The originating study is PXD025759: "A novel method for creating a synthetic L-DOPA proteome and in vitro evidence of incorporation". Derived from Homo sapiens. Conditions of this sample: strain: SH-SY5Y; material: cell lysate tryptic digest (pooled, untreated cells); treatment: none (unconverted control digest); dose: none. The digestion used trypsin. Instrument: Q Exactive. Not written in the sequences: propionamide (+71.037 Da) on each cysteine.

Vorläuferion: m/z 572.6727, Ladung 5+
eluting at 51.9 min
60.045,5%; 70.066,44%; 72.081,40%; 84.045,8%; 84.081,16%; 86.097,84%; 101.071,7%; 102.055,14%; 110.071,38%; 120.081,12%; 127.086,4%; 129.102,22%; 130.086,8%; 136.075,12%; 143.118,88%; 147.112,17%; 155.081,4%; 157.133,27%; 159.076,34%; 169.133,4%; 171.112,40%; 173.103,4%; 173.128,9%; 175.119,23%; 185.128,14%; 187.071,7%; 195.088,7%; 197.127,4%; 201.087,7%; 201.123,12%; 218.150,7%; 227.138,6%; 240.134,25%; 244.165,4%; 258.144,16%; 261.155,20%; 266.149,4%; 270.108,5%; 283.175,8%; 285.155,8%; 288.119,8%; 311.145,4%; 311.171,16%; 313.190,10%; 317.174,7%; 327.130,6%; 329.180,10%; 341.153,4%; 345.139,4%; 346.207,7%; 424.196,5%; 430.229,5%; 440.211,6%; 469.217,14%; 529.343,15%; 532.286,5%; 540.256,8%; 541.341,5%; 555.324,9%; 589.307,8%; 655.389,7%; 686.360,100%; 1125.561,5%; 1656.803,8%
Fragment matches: 175.12: y1 +R | 1656.80: y14 | 171.11: b2 +VA | 258.14: b3 +S | 329.18: b4 +A | 240.13: b3-H2O | 311.17: b4-H2O | 143.12: a2 | 127.09: internal PG-CO | 155.08: internal PG | 159.08: internal AS | 169.13: internal VP-CO | 197.13: internal VP | 60.05: imm(S) | 70.07: imm(P) | 72.08: imm(V) | 86.10: imm(L/I) | 110.07: imm(H) | 120.08: imm(F)
Top candidate: VASASAGSCDVPSPFNHRPGSHLDSHR [tentative]
Measured neutral mass: 2858.327 Da
Likely also present: GLSAEPGWQAK (2+), giving 147.11: y1 | 218.15: y2 | 346.21: y3 | 532.29: y4 | 589.31: y5 | 686.36: y6